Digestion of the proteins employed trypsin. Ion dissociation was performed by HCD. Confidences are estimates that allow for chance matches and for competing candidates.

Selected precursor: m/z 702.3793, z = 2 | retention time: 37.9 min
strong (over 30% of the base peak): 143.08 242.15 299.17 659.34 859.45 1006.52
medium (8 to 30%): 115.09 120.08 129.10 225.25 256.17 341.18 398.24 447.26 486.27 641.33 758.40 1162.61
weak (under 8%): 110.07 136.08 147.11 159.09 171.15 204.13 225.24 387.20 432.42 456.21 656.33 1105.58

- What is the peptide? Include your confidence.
  (carb)-VVGVFTVPDKDGK 90%

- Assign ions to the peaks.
  a1 = 115.09; imm(F) = 120.08; y1-H2O = 129.10; b1 = 143.08; y1 = 147.11; y2 = 204.13; b2 = 242.15; internal VGV = 256.17; b3 = 299.17; internal PDK = 341.18; b4 = 398.24; y4 = 447.26; internal PDKD = 456.21; y6-H2O = 641.33; y6 = 659.34; y7 = 758.40; y8 = 859.45; y9 = 1006.52; y10 = 1105.58; y11 = 1162.61